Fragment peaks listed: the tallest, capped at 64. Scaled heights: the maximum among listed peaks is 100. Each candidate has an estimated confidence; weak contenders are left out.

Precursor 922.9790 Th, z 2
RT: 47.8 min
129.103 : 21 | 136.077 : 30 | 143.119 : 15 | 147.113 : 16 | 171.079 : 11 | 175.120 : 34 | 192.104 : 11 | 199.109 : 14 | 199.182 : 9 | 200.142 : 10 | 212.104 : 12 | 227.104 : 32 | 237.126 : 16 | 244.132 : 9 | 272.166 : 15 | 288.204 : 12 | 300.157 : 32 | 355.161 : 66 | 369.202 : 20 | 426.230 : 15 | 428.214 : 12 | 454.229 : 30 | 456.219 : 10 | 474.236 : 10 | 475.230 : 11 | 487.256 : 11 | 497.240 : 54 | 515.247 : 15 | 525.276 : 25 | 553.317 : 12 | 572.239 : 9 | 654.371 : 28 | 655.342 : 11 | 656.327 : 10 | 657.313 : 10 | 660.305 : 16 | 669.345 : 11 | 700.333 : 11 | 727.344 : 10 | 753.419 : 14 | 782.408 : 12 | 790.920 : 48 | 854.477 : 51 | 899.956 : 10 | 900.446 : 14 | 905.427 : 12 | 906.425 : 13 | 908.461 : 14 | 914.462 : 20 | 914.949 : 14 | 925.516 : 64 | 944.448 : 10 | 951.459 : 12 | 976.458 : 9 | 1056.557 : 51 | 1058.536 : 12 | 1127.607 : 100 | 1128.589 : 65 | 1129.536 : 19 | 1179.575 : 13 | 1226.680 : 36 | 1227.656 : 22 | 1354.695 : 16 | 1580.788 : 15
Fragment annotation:
| m/z | ion |
|---|---|
| 175.12 | y1 +R |
| 369.20 | y2 +H[Carbamidomethyl] |
| 553.32 | y4 +AL |
| 654.37 | y5 +T |
| 854.48 | y7 +TV |
| 925.52 | y8 +A |
| 1056.56 | y9 +M |
| 1127.61 | y10 +A |
| 1226.68 | y11 +V |
| 790.92 | y14++ +PEQ |
| 669.35 | y12-NH3++ |
| 782.41 | y14-NH3++ |
| 700.33 | b6-H2O |
| 237.13 | a2 |
| 914.46 | parent-NH3++ |
| 355.16 | int. PEQ |
| 428.21 | int. EQVA |
| 454.23 | int. PEQV |
| 136.08 | imm(Y) |
Possible identities:
#1 YTPEQVAMATVTALH[Carbamidomethyl]R | fairly confident
Chemical formula: C80H129N23O25S | Monoisotopic mass: 1843.9251 Da | Cleavages seen: 10 of 15 | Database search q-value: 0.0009 | Organism: Homo sapiens | Observed mass: 1843.943 Da | Residues whose order the peaks leave open: Y1-T2, P3-Q5, T10-V11, A13-L14

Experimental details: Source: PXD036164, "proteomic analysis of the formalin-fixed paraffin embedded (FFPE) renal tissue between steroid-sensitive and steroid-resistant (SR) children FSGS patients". Origin (species): Homo sapiens. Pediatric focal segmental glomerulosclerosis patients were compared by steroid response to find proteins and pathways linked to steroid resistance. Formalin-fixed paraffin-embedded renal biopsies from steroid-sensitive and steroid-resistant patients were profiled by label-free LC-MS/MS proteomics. The digestion used trypsin. Instrument: Q Exactive HF, HCD.